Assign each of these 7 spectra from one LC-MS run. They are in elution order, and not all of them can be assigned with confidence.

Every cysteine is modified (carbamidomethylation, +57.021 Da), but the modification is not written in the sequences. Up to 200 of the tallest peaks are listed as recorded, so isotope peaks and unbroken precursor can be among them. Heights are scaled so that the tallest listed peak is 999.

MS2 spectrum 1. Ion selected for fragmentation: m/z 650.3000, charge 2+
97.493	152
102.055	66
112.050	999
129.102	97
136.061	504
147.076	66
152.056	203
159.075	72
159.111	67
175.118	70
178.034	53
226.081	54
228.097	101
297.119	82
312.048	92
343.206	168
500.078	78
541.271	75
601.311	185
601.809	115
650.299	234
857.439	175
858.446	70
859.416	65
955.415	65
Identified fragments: 175.118 y(1) +R, 343.206 y(3) +PA, 955.415 y(8), 159.075 b(2) +AS, 541.271 y(5)-98, 857.439 y(8)-98, 228.097 b(3)-18, 859.416 b(9)-98, 601.311 parent-98^2, 650.299 parent^2, 102.055 E immonium, 601.809 parent-98^2 M+1, 858.446 y(8)-98 M+1
Peptide call: ASSVSTKES[+79.9663]PAR
Estimated confidence: 85%
Alternative assignments: other [15%]
Molecular formula: C49H87N16O23P
Monoisotopic mass: 1298.5868 Da
Error: -1.0 ppm

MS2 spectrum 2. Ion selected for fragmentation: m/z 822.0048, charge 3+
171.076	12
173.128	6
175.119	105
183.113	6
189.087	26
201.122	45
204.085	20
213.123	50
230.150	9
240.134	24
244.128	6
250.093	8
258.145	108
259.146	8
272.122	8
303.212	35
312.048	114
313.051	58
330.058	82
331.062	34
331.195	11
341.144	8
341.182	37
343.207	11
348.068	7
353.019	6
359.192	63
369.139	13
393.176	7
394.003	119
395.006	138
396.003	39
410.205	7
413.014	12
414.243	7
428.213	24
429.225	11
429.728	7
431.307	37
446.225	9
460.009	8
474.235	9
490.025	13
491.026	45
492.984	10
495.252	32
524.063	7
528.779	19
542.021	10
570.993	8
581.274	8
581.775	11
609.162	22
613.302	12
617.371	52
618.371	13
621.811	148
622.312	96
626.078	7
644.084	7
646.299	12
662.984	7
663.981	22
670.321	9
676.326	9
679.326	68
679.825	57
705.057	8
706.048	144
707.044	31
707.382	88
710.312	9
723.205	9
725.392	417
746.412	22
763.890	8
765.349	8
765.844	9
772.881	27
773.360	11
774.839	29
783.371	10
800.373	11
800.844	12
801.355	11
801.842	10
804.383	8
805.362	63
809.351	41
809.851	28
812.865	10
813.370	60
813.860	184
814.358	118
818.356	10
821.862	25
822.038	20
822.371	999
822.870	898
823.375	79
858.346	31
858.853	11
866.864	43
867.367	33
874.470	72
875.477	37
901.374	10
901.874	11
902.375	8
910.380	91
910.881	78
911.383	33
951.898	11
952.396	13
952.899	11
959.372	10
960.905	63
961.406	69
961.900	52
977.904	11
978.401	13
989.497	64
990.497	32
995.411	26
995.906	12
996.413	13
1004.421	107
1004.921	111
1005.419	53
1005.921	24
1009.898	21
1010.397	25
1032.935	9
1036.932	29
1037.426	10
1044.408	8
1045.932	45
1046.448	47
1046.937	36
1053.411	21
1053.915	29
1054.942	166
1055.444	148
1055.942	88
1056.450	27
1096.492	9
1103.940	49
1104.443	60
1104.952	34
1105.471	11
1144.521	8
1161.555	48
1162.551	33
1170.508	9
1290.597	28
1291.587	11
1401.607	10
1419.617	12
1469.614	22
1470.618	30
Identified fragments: 175.119 y(1) +R, 303.212 y(2) +K, 431.307 y(3) +K, 617.371 y(5) +GE, 746.412 y(6) +E, 874.470 y(7) +Q, 989.497 y(8) +D, 495.252 y(8)^2, 1161.555 y(10) +GD, 581.274 y(10)^2, 1290.597 y(11) +E, 1419.617 y(12) +E, 710.312 y(12)^2, 774.839 y(13)^2 +E, 858.346 y(14)^2 +S[+79.9663], 959.372 y(16)^2 +SD, 1009.898 y(17)^2 +T, 1053.411 y(18)^2 +S, 1103.940 y(19)^2 +T, 258.145 b(3) +TGV, 359.192 b(4) +T, 446.225 b(5) +S, 429.225 y(7)-17^2, 1144.521 y(10)-17, 1401.607 y(12)-18, 765.844 y(13)-18^2, 809.351 y(14)-98^2, 866.864 y(15)-98^2, 910.380 y(16)-98^2, 960.905 y(17)-98^2, 1004.421 y(18)-98^2, 1044.408 y(18)-18^2, 1054.942 y(19)-98^2, 240.134 b(3)-18, 341.182 b(4)-18, 428.213 b(5)-18, 818.356 b(9)-98, 230.150 a(3), 331.195 a(4), 259.146 b(3) M+1, 429.728 y(7)-17^2 M+1, 581.775 y(10)^2 M+1, 618.371 y(5) M+1, 809.851 y(14)-98^2 M+1, 858.853 y(14)^2 M+1, 867.367 y(15)-98^2 M+1, 875.477 y(7) M+1, 910.881 y(16)-98^2 M+1, 911.383 y(16)-98^2 M+2, 961.406 y(17)-98^2 M+1, 961.900 y(17)-98^2 M+2, 990.497 y(8) M+1, 1004.921 y(18)-98^2 M+1, 1005.419 y(18)-98^2 M+2, 1005.921 y(18)-98^2 M+3, 1010.397 y(17)^2 M+1, 1053.915 y(18)^2 M+1, 1055.444 y(19)-98^2 M+1, 1055.942 y(19)-98^2 M+2, 1056.450 y(19)-98^2 M+3, 1104.443 y(19)^2 M+1, 1104.952 y(19)^2 M+2, 1162.551 y(10) M+1
Peptide call: TGVTSTSDS[+79.9663]EEEGDDQEGEKKR
Estimated confidence: 99%
Alternative assignments: none
Molecular formula: C92H151N28O49P
Monoisotopic mass: 2462.9922 Da
Error: +0.1 ppm

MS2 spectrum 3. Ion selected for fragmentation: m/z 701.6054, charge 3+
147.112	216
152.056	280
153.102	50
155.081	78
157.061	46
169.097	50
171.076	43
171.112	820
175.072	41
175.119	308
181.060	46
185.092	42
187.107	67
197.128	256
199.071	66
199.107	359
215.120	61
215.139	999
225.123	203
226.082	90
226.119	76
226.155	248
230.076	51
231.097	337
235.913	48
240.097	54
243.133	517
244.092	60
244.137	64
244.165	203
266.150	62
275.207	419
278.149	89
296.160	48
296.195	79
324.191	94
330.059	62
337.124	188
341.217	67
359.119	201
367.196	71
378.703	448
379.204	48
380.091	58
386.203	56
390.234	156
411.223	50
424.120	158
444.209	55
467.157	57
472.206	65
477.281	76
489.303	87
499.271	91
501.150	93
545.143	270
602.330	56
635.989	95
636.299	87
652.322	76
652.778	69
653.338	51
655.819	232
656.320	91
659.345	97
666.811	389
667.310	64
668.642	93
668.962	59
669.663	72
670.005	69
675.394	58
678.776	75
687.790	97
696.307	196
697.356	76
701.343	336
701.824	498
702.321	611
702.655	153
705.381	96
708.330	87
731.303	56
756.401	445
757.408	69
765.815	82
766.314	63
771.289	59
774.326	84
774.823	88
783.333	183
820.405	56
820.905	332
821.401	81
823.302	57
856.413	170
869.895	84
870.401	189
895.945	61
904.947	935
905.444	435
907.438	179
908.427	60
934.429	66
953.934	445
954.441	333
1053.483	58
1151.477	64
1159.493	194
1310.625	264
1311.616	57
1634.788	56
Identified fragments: 147.112 y(1) +K, 275.207 y(2) +K, 390.234 y(3) +D, 489.303 y(4) +V, 705.381 y(6) +SE, 820.405 y(7) +D, 907.438 y(8) +S, 243.133 b(2) +EL, 187.107 y(3)-17^2, 225.123 b(2)-18, 324.191 b(3)-18, 411.223 b(4)-98, 215.139 a(2), 244.137 b(2) M+1
Peptide call: ELVS[+79.9663]S[+79.9663]SSSGSDSDSEVDKK
Estimated confidence: 15%
Alternative assignments: ELVS[+79.9663]SS[+79.9663]SSGSDSDSEVDKK [10%]; ELVSS[+79.9663]S[+79.9663]SSGSDSDSEVDKK [10%]; ELVSS[+79.9663]SS[+79.9663]SGSDSDSEVDKK [10%]; other [55%]
These differ only in where the modification sits.

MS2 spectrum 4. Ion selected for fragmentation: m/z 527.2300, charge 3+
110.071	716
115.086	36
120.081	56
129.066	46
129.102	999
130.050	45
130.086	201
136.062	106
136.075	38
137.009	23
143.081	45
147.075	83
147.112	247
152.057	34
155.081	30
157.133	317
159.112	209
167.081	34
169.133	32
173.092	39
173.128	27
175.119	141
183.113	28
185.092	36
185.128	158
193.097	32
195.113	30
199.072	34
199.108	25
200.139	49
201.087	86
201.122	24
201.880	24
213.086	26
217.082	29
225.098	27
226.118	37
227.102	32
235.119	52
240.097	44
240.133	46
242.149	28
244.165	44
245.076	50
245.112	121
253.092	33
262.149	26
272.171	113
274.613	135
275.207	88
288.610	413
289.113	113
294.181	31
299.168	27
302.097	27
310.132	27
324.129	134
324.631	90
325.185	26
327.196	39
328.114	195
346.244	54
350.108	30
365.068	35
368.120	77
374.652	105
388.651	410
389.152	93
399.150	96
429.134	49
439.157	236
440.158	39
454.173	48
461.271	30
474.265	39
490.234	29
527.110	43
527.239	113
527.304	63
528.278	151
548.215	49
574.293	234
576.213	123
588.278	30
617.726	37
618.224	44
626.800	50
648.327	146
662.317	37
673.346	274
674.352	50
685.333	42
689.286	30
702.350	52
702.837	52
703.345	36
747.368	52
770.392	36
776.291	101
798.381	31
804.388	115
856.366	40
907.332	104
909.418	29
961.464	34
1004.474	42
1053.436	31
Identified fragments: 147.112 y(1) +K, 275.207 y(2) +K, 346.244 y(3) +A, 461.271 y(4) +D, 673.346 y(6) +PD, 804.388 y(7) +M, 1004.474 y(9) +AE, 253.092 b(2) +HD, 368.120 b(3) +D, 439.157 b(4) +A, 576.213 b(5) +H, 288.610 b(5)^2, 324.129 b(6)^2 +A, 776.291 b(7) +E, 388.651 b(7)^2, 907.332 b(8) +M, 454.173 b(8)^2, 617.726 b(11)^2 +PDD, 129.102 y(1)-18, 130.086 y(1)-17, 350.108 b(3)-18, 225.098 a(2), 548.215 a(5), 302.097 internal DDA, 328.114 internal PDD, 399.150 internal PDDA, 110.071 H immonium, 289.113 b(5)^2 M+1, 324.631 b(6)^2 M+1, 389.152 b(7)^2 M+1, 440.158 b(4) M+1, 618.224 b(11)^2 M+1, 674.352 y(6) M+1
Peptide call: HDDAHAEMPDDAKK
Estimated confidence: 99%
Alternative assignments: none
Molecular formula: C64H98N20O25S
Monoisotopic mass: 1578.6733 Da
Error: -3.2 ppm

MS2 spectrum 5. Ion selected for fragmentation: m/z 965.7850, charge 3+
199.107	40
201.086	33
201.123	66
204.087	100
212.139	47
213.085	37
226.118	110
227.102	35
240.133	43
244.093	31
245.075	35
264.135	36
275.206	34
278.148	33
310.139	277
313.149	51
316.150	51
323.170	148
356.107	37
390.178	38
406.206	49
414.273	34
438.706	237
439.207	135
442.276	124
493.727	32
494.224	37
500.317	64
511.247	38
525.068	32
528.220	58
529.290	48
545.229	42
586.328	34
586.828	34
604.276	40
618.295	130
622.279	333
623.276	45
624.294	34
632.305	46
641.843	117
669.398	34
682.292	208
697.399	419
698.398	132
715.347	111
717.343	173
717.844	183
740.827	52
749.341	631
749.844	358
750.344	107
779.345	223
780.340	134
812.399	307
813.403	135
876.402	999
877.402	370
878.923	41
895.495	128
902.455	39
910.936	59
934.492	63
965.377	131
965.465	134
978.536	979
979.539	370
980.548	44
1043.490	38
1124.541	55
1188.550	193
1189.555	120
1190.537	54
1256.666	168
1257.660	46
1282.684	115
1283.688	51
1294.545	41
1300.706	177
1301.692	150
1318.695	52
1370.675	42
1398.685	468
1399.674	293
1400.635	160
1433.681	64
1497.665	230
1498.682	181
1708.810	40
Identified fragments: 528.220 y(4), 682.292 y(6) +PG, 779.345 y(7) +P, 390.178 y(7)^2, 876.402 y(8) +P, 438.706 y(8)^2, 1188.550 y(11) +PSQ, 1400.635 y(13) +PD, 1497.665 y(14) +P, 749.341 y(14)^2, 442.276 b(4), 697.399 b(7) +GPT, 895.495 b(9) +PT, 1398.685 b(13), 618.295 y(6)-64, 715.347 y(7)-64, 812.399 y(8)-64, 494.224 y(9)-17^2, 1124.541 y(11)-64, 1433.681 y(14)-64, 717.343 y(14)-64^2, 740.827 y(14)-17^2, 1190.537 y(22)-17^2, 978.536 b(10)-98, 586.828 b(12)-98^2, 1300.706 b(13)-98, 669.398 a(7), 1370.675 a(13), 199.107 internal PT, 213.085 internal PD, 226.118 internal PQ, 310.139 internal PPD, 313.149 internal PSQ, 323.170 internal PPQ, 622.279 internal PPDPSQ, 632.305 internal PPQPPD, 439.207 y(8)^2 M+1, 698.398 b(7) M+1, 717.844 y(14)-64^2 M+1, 749.844 y(14)^2 M+1, 750.344 y(14)^2 M+2, 813.403 y(8)-64 M+1, 877.402 y(8) M+1, 979.539 b(10)-98 M+1, 980.548 b(10)-98 M+2, 1189.555 y(11) M+1
Peptide call: RATLGPTPTT[+79.9663]PPQPPDPSQPPPGPM[+15.9949]QH
Estimated confidence: 90%
Alternative assignments: none
Molecular formula: C123H192N35O42PS
Monoisotopic mass: 2894.3422 Da
Error: -3.1 ppm

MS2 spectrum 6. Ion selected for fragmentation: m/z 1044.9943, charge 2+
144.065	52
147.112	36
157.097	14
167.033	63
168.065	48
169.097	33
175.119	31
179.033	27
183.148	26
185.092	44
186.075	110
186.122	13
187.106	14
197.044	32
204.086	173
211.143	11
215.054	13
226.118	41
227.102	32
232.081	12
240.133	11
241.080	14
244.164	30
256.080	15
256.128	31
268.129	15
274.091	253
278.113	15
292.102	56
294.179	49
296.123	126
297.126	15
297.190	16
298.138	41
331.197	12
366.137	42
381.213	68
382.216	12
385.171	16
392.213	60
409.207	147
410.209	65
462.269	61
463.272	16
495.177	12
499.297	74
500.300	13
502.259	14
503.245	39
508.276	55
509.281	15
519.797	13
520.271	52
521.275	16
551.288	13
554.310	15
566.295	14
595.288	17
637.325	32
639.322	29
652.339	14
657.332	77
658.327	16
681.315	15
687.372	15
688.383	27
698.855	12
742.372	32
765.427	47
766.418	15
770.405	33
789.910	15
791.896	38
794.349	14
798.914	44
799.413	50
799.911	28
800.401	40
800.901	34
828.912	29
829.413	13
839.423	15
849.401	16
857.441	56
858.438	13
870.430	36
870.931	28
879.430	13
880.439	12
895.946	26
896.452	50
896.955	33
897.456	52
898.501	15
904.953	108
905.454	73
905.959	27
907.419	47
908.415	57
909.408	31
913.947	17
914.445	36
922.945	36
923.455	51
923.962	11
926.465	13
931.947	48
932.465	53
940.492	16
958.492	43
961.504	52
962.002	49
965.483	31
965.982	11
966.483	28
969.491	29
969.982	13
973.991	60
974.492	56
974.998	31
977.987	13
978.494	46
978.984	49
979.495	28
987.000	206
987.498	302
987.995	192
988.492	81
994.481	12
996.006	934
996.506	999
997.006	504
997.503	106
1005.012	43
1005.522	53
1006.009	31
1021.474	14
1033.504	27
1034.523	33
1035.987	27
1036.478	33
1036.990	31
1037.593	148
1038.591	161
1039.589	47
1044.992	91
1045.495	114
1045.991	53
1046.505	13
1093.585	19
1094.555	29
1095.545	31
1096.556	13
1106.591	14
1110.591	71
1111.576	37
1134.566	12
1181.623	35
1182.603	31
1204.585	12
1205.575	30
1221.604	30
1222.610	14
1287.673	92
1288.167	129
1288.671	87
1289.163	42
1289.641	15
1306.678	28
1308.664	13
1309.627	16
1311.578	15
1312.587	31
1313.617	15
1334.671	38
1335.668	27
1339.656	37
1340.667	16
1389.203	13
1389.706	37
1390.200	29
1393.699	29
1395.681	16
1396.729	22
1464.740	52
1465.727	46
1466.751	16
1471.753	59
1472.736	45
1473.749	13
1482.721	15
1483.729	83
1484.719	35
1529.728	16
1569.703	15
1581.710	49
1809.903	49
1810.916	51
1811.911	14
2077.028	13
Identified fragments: 147.112 y(1) +K, 392.213 y(4) +GTS, 520.271 y(5) +Q, 657.332 y(6) +H, 770.405 y(7) +L, 857.441 y(8) +S, 958.492 y(9) +T, 1095.545 y(10) +H, 1339.656 y(12) +PF, 798.914 y(14)^2 +RT, 904.953 y(16)^2 +PD, 961.504 y(17)^2 +L, 1569.703 b(13), 849.401 b(14)^2 +Q, 502.259 y(5)-18, 503.245 y(5)-17, 639.322 y(6)-18, 839.423 y(8)-18, 940.492 y(9)-18, 789.910 y(14)-18^2, 895.946 y(16)-18^2, 551.288 b(5)-98, 652.339 b(6)-98, 896.452 b(8)-98, 1033.504 b(9)-98, 1134.566 b(10)-98, 1221.604 b(11)-98, 1334.671 b(12)-98, 1471.753 b(13)-98, 800.401 b(14)-98^2, 828.912 b(15)-98^2, 879.430 b(16)-98^2, 922.945 b(17)-98^2, 996.006 parent-98^2, 1035.987 parent-18^2, 1044.992 parent^2, 521.275 y(5) M+1, 799.413 y(14)^2 M+1, 799.911 y(14)^2 M+2, 800.901 b(14)-98^2 M+1, 829.413 b(15)-98^2 M+1, 858.438 y(8) M+1, 897.456 b(8)-98 M+1, 905.454 y(16)^2 M+1, 905.959 y(16)^2 M+2, 962.002 y(17)^2 M+1, 996.506 parent-98^2 M+1, 997.006 parent-98^2 M+2, 997.503 parent-98^2 M+3, 1045.495 parent^2 M+1, 1045.991 parent^2 M+2, 1096.556 y(10) M+1, 1222.610 b(11)-98 M+1, 1335.668 b(12)-98 M+1, 1340.667 y(12) M+1
Peptide call: S[+79.9663]LPDRTPFHTSLHQGTSK
Estimated confidence: 98%
Alternative assignments: none
Molecular formula: C87H138N27O31P
Monoisotopic mass: 2087.9790 Da
Error: -2.4 ppm

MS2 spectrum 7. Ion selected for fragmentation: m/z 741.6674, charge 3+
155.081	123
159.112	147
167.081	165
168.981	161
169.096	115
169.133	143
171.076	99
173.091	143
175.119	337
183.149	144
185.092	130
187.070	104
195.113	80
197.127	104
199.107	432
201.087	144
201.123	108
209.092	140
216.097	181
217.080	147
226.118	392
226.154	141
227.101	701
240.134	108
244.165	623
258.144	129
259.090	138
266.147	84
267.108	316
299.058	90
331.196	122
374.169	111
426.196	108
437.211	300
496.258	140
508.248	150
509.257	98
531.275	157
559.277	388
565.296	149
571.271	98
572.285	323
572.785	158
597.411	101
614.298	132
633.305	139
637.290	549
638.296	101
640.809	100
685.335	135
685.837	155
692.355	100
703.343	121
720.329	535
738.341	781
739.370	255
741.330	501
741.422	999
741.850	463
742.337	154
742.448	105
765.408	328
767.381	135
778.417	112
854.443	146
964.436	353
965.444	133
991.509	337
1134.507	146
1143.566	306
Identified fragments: 244.165 y(2) +PK, 331.196 y(3) +S, 565.296 y(5) +SF, 765.408 y(7) +SL, 991.509 y(9) +PE, 496.258 y(9)^2, 267.108 b(2) +HE, 437.211 b(4) +GL, 508.248 b(5) +A, 637.290 b(6) +E, 738.341 b(7) +T, 964.436 b(9) +PE, 226.154 y(2)-18, 720.329 b(7)-18, 1134.507 b(11)-98, 638.296 b(6) M+1, 965.444 b(9) M+1
Peptide call: HEGLAETPETS[+79.9663]PESLSFSPK
Estimated confidence: 85%
Alternative assignments: HEGLAETPET[+79.9663]SPESLSFSPK [10%]
These differ only in where the modification sits.
Molecular formula: C93H144N23O38P
Monoisotopic mass: 2221.9780 Da
Error: +1.1 ppm

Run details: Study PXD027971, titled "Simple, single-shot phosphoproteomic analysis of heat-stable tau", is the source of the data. Organisms in this study: Macaca mulatta and Rattus norvegicus. Proteins were digested with trypsin. MS used: Q Exactive.